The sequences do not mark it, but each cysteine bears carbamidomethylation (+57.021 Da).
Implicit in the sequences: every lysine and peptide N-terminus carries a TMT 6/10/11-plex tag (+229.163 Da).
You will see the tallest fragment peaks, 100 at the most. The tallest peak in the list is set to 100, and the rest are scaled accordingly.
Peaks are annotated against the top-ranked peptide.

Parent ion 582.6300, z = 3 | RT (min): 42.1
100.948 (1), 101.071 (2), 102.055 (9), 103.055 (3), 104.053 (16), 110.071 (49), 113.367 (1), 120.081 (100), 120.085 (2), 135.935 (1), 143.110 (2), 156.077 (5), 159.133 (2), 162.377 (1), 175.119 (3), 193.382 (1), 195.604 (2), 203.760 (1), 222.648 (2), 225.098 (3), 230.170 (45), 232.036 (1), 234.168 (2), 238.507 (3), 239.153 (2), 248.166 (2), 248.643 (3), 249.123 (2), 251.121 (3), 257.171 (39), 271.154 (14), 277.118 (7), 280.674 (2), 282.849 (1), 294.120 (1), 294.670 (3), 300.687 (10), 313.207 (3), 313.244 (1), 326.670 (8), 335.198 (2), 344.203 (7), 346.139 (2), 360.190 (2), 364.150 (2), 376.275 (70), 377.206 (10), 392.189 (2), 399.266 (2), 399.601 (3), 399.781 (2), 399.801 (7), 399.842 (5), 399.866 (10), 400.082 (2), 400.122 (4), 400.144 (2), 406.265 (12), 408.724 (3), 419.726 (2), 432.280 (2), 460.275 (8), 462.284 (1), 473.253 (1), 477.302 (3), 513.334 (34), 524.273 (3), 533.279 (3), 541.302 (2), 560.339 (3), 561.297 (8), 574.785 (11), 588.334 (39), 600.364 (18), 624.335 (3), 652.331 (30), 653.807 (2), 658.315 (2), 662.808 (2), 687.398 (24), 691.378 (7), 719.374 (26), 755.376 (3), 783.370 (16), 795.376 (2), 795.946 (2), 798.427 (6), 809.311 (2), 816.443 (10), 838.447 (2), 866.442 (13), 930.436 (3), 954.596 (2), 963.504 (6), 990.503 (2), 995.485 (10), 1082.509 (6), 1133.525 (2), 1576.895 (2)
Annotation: 376.275 y1 +K, 513.334 y2 +H, 257.171 y2++, 600.364 y3 +S, 300.687 y3++, 687.398 y4 +S, 344.203 y4++, 816.443 y5 +E, 408.724 y5++, 963.504 y6 +F, 377.206 b1 +M[Oxidation], 524.273 b2 +F, 652.331 b3 +Q, 783.370 b4 +M, 930.436 b5 +F, 335.198 y4-H2O++, 798.427 y5-H2O, 473.253 y6-H2O++, 460.275 b2-CH4SO, 588.334 b3-CH4SO, 719.374 b4-CH4SO, 866.442 b5-CH4SO, 995.485 b6-CH4SO, 624.335 a3, 755.376 a4, 561.297 prec-CH4SO+++, 225.098 internal-SH, 249.123 internal-FE-CO, 277.118 internal-FE, 346.139 internal-FES-H2O, 364.150 internal-FES, 101.071 Q immonium, 102.055 E immonium, 104.053 M immonium, 110.071 H immonium, 120.081 F immonium, 230.170 whole tag
Top candidate: M[Oxidation]FQMFESSHK
Probability correct: 99%
Modifications: oxidation on M1
Share of listed intensity explained: 78%
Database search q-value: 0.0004
Order taken from the database: none

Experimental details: Species of origin: Rattus norvegicus. Digestion enzyme: trypsin. MS instrument: Q Exactive | fragmentation: HCD.